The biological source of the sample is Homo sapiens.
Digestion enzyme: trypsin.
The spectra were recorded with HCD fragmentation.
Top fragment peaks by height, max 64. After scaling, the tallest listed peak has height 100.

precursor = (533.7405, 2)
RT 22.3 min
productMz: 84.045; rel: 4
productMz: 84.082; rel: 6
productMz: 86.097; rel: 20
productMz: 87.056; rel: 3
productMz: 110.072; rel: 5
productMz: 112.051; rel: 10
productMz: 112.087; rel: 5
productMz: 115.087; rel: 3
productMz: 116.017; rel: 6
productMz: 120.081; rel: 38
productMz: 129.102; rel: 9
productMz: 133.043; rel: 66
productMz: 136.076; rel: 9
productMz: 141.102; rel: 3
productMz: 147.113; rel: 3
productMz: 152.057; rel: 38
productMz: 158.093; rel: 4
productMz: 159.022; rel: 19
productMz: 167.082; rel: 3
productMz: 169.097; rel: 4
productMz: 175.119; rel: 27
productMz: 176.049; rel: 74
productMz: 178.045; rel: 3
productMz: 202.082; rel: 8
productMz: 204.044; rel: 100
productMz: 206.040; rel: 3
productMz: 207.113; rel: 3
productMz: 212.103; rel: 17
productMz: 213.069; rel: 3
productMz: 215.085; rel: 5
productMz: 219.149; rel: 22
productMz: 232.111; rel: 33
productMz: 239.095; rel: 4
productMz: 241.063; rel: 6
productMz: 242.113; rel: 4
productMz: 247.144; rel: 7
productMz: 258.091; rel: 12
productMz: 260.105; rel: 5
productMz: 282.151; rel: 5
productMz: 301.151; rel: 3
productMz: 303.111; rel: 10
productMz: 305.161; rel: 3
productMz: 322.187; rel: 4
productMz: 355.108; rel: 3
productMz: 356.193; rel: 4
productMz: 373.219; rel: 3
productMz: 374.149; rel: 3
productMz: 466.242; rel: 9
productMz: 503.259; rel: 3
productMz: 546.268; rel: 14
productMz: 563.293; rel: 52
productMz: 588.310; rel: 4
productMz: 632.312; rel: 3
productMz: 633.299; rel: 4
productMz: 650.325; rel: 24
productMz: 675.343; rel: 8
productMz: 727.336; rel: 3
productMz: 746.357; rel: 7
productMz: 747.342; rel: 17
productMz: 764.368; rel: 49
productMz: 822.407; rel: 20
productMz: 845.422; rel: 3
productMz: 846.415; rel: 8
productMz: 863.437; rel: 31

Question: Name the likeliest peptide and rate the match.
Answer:
  [Carbamyl]-C[Carbamidomethyl]VNSPGSFR	almost certain

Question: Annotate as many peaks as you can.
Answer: 204.044 = b1 | 176.049 = a1 | 133.043 = imm C(cam) | 563.293 = y5 | 764.368 = y7 | 120.081 = imm F | 863.437 = y8 | 175.119 = y1 | 650.325 = y6 | 747.342 = y7-NH3 | 546.268 = y5-NH3 | 303.111 = b2 | 466.242 = y4 | 202.082 = internal-NS | 846.415 = y8-NH3 | 746.357 = y7-H2O | 282.151 = y5++ | 112.087 = imm R-NH3 | 158.093 = y1-NH3 | 242.113 = internal-SPG | 322.187 = y2 | 633.299 = y6-NH3 | 301.151 = internal-VNS | 845.422 = y8-H2O | 632.312 = y6-H2O | 305.161 = y2-NH3 | 87.056 = imm N

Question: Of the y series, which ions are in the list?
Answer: y1, y2, y4, y5, y6, y7 and y8.

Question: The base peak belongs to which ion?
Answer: m/z 204.044 = b1; the first residue (C), charge 1+.